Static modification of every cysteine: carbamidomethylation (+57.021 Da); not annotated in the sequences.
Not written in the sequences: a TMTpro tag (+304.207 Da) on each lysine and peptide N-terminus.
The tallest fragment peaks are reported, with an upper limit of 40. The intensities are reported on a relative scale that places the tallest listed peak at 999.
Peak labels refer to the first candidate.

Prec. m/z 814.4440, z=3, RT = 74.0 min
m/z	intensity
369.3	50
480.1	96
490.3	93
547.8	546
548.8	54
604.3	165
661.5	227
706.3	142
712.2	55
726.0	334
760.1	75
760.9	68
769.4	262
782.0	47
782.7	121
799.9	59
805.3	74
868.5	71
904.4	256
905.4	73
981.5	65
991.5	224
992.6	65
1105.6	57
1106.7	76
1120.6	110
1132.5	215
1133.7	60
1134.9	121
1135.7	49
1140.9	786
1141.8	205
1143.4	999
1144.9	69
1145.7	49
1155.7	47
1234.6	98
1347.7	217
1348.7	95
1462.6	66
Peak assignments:
480.1 → y4
706.3 → y6 +PE
904.4 → y8 +PT
991.5 → y9 +S
1120.6 → y10 +E
1234.6 → y11 +N
1347.7 → y12 +I
1462.6 → y13 +D
369.3 → b1 2+ +K
490.3 → b3 2+ +LE
547.8 → b4 2+ +D
604.3 → b5 2+ +I
661.5 → b6 2+ +N
726.0 → b7 2+ +E
769.4 → b8 2+ +S
868.5 → b10 2+ +PT
981.5 → b12 2+ +PE
905.4 → y8 M+1
992.6 → y9 M+1
1348.7 → y12 M+1
Likeliest peptide: KLEDINESPTPEGFTR (prob. 99%)
Modifications: only the fixed ones
Formula: C95[13C]14H175N23[15N]4O35
Intensity explained: 50%
Cleavages seen: 9 of 15
From protein: Cytochrome P450 2A12 (Cyp2a12, P56593)
Position in protein: 465-480
Organism: Mus musculus
Neutral mass: 2440.310 Da

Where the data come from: Taxon: Mus musculus. Recorded for this sample: material: liver; mixed channels: liver from 8 mouse strains (129S1/SvImJ, A/J, C57BL/6J, CAST/EiJ, NOD/ShiLtJ, NZO/HlLtJ, PWK/PhJ, WSB/EiJ). Digestion was done with trypsin. The fragmentation method was CID, and the measurements were made on Orbitrap Eclipse. Fragment tolerance: 0.5 m/z.